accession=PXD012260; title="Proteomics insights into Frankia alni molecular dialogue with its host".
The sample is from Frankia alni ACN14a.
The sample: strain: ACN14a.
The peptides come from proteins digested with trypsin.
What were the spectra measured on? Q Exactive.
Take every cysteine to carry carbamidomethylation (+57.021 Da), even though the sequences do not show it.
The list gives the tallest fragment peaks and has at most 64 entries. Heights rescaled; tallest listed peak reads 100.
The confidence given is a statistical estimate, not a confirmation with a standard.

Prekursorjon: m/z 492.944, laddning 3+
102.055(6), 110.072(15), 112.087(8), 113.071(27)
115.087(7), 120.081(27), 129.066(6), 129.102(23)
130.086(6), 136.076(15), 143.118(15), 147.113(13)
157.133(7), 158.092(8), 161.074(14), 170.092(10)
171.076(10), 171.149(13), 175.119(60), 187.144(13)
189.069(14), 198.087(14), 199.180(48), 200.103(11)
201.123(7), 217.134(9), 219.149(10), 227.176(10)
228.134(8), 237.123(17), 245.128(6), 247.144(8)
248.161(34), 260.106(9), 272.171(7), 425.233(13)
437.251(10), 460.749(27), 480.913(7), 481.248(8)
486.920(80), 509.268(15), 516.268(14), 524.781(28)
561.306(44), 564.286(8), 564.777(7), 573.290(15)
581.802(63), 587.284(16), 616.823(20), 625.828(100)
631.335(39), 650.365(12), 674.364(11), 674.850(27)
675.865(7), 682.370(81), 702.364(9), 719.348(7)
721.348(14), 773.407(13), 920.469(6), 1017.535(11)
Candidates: {"ILESRLDNVVYR": "confident"}
Formula: C65H109N19O20
Bond coverage: 6 of 11
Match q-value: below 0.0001
Protein: Small ribosomal subunit protein uS4 (rpsD, Q0RRP4)
Organism: Frankia alni
Observed mass: 1475.810 Da
Labelled peaks:
625.828  y10++
682.370  y11++
175.119  y1
199.180  a2
561.306  y9++
616.823  y10-H2O++
136.076  Imm-Y
650.365  y5
437.251  y3
227.176  b2
112.087  Imm-R-NH3
158.092  y1-NH3
102.055  Imm-E